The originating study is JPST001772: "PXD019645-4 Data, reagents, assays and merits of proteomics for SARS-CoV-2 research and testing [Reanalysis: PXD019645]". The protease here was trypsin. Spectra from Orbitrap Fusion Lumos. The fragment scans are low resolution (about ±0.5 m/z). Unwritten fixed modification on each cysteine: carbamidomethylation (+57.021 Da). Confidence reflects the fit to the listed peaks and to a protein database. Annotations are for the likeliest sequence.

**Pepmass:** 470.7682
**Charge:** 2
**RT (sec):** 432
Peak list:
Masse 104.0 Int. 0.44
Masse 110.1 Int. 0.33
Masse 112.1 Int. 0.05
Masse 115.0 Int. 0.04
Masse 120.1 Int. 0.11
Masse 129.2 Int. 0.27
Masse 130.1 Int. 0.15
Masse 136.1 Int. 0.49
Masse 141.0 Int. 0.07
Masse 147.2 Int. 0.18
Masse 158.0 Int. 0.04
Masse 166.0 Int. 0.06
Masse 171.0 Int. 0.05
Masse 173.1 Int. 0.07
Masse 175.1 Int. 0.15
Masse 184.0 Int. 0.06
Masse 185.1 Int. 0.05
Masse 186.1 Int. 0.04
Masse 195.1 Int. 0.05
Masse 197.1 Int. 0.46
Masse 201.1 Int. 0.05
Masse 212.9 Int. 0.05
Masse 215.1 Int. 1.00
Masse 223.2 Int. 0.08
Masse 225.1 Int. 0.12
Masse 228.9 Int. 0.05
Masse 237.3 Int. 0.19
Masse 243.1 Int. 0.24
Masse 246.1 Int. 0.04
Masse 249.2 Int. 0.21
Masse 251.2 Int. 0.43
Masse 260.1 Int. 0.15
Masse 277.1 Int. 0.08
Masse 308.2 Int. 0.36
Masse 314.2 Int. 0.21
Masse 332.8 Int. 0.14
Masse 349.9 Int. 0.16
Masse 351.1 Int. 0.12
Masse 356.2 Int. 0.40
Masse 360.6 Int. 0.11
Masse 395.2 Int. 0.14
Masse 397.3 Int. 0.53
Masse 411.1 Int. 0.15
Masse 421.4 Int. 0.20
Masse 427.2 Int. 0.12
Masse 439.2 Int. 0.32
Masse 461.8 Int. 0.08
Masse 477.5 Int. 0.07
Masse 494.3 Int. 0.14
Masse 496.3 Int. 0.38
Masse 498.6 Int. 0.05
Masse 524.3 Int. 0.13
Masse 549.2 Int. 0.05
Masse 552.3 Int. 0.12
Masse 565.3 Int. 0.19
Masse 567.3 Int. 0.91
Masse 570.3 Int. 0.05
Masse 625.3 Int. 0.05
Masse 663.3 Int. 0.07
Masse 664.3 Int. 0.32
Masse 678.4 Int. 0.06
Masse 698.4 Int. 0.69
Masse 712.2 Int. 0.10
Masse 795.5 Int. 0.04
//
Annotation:
147.2: y1 +K
260.1: y2 +L
397.3: y3 +H
496.3: y4 +V
249.2: y4^2+
567.3: y5 +A
698.4: y6 +M
349.9: y6^2+
243.1: b2 +EL
129.2: y1-H2O
225.1: b2-H2O
356.2: b3-H2O
427.2: b4-H2O
663.3: b6-H2O
215.1: a2
461.8: precursor-H2O^2+
104.0: immonium M
110.1: immonium H
Best candidate: ELMAVHLK - 99%
Mods: none
Elemental formula: C42H73N11O11S
Precursor mass error: +0.7 ppm
Intensity explained: 51%
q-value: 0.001
Observed mass: 939.522 Da
Order taken from the database: E1-L2